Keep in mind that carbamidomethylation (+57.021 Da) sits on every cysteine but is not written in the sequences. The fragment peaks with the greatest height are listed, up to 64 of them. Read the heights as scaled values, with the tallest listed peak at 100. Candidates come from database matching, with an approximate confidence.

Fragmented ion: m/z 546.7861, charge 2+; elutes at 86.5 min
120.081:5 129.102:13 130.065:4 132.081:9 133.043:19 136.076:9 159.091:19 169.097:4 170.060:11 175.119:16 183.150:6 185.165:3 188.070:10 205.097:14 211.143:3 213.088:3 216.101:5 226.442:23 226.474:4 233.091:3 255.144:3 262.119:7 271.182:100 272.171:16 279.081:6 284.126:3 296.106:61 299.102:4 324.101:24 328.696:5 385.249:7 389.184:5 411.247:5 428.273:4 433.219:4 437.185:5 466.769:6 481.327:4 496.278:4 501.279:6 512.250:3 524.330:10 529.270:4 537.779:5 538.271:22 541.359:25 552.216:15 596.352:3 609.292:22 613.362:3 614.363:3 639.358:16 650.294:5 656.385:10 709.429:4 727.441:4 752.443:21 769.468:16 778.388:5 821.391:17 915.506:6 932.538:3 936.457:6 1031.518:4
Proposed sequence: CYLDIRPR
Match confidence: 0.99
Modifications: only the fixed ones
Error: +2.8 ppm
Backbone bonds with an ion: 7 of 7
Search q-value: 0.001
Protein match: Fibrillin-1 (FBN1, P35555)
Protein positions: 1534-1541
Species: Homo sapiens
Cleavage: one end was not made by the enzyme
Explained peaks: 175.119 = y(1), 272.171 = y(2), 428.273 = y(3), 541.359 = y(4), 271.182 = y(4)++, 656.385 = y(5), 328.696 = y(5)++, 769.468 = y(6), 932.538 = y(7), 466.769 = y(7)++, 324.101 = b(2), 437.185 = b(3), 552.216 = b(4), 821.391 = b(6), 255.144 = y(2)-NH3, 411.247 = y(3)-NH3, 524.330 = y(4)-NH3, 639.358 = y(5)-NH3, 752.443 = y(6)-NH3, 915.506 = y(7)-NH3, 133.043 = a(1), 296.106 = a(2), 537.779 = precursor-H2O++, 538.271 = precursor-NH3++, 136.076 = imm(Y)

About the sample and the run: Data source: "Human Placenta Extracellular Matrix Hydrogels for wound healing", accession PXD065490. The sample derives from Homo sapiens. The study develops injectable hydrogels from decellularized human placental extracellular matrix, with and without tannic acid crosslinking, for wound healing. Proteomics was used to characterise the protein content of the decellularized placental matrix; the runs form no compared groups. enzyme=trypsin. Which instrument? Orbitrap Exploris 480.